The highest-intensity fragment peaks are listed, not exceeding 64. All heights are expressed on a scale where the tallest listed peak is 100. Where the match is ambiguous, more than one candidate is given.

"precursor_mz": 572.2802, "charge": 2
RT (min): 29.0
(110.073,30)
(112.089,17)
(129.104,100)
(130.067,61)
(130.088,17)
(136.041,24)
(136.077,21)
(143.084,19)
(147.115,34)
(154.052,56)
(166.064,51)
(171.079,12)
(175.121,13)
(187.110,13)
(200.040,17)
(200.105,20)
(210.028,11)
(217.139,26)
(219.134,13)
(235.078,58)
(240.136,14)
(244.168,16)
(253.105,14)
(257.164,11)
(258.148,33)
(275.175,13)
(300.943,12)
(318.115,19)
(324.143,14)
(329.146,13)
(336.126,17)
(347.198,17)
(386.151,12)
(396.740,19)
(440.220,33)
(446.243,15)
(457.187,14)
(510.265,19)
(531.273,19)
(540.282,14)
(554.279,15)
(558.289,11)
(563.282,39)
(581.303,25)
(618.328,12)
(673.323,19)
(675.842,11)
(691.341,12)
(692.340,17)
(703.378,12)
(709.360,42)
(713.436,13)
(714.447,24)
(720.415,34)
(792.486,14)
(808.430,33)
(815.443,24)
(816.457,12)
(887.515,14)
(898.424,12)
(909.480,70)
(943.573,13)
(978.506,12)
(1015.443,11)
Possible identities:
* SM(+15.99)TVQAYAEK	confident
Modifications: oxidation on M2
Calculated mass: 1142.5278 Da
Bond coverage: 7 of 9
Protein: GTP cyclohydrolase 1 type 2 homolog (KII88_06235, A0AB35G0B5)
Taxon: Leuconostoc gelidum
Measured neutral mass: 1142.546 Da
Order not fixed by the main ion series: S1-M2, A8-E9
Fragment matches: y1-H2O 129.104; y1-NH3 130.088; Imm-Y 136.077; y1 147.115; b2-CH4SO 171.079; b2 235.078; y2-H2O 258.148; b3-H2O 318.115; b3 336.126; y3 347.198; y8-H2O++ 446.243; y4 510.265; precursor-CH4SO++ 540.282; y5 581.303; y6-NH3 692.340; y6 709.360; y7 808.430; y8 909.480

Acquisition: Sample conditions: material: bacterial cells; medium: meat simulation medium; time: exponential growth phase. Enzyme used for proteolysis: trypsin. Instrument: Q Exactive HF-X; fragmentation: HCD.